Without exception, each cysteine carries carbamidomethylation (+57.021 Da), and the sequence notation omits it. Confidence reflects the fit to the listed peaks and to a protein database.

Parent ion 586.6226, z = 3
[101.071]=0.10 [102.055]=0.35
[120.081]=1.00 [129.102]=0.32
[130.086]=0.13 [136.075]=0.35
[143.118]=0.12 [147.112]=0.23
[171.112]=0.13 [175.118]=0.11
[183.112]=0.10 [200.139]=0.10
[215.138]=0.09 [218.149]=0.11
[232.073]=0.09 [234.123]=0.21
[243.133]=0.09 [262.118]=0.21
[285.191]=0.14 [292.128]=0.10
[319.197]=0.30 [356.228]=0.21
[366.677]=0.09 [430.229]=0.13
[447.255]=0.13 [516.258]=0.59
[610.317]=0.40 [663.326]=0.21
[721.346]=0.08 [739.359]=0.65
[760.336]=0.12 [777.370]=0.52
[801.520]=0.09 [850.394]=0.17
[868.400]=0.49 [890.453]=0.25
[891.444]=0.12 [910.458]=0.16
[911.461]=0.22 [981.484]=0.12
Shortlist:
#1 KGVACFNLEEYQTAK (confidence 99%)
Modifications: only the fixed ones
Error: +0.3 ppm
Source protein: Uncharacterized protein (AXG93_3017s1510, A0A176WGM4)
Organism: Marchantia polymorpha
Measured neutral mass: 1756.846 Da
Fragment annotation:
ion	m/z
immonium Q	101.07
immonium E	102.06
immonium F	120.08
y1-H2O	129.10
y1-NH3	130.09
immonium Y	136.08
internal-VA-CO	143.12
y1	147.11
internal-VA	171.11
y2-H2O	200.14
internal-LE-CO	215.14
y2	218.15
internal-AC	232.07
internal-FN-CO	234.12
internal-LE	243.13
internal-FN	262.12
b3	285.19
internal-YQ	292.13
y3	319.20
b4	356.23
y4-NH3	430.23
y4	447.26
b5	516.26
y5	610.32
b6	663.33
y6-H2O	721.35
y6	739.36
b7-NH3	760.34
b7	777.37
y7-H2O	850.39
y7	868.40
b8	890.45
y8	981.48

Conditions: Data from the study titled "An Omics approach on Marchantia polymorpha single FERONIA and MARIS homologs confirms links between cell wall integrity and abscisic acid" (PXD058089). Sampled organism(s): Marchantia polymorpha. Recorded for this sample: run type: fraction series; material: thallus with rhizoids; pooled conditions: Tak-1, Tak-2, Mpfer-1, Mpmri-1; extract: strong cation exchange fractionation; fraction: SCX fraction 8. The peptides result from digestion with trypsin. Measured on Q Exactive Plus (HCD).